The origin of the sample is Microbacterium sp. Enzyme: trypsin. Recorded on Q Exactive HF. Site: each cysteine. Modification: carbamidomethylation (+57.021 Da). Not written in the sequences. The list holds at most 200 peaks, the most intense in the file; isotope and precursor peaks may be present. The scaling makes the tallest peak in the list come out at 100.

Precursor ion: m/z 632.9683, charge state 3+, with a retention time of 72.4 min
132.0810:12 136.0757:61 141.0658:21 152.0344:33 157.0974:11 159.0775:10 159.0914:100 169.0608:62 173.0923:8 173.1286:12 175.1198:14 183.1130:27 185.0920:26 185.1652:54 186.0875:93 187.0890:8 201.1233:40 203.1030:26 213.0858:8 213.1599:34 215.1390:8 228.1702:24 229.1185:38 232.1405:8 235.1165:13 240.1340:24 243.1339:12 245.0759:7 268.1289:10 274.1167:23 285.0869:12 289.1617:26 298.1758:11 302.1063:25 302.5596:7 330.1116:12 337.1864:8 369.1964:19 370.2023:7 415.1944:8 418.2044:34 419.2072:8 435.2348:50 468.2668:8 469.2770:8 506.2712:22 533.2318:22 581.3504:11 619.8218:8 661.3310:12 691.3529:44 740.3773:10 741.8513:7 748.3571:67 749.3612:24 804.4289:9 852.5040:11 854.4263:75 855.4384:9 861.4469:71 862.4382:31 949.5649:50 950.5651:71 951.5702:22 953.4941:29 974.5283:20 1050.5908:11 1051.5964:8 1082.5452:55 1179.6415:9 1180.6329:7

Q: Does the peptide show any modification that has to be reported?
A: No, there is none to report.

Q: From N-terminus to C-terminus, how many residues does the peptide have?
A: The peptide is 17 residues long.

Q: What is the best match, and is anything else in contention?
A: IDWDEGVEVGGPHAPYR
Assignment confidence: 99%

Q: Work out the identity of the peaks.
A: 159.09 [W immonium], 854.43 [y8], 136.08 [Y immonium], 1082.55 [y10], 435.23 [y3], 201.12 [a2], 229.12 [b2], 418.20 [y3-NH3], 953.49 [y9], 506.27 [y4], 175.12 [y1], 740.38 [y6], 419.21 [y3-NH3 M+1], 619.82 [y12 2+], 415.19 [b3], 741.85 [y14 2+]
Likely interfering peptide: TTIEATVETPGTILVHGR/3 at m/z 632.35, with 203.10 [b2], 232.14 [y2], 369.20 [y3], 468.27 [y4], 581.35 [y5], 852.50 [y8], 1179.64 [y11]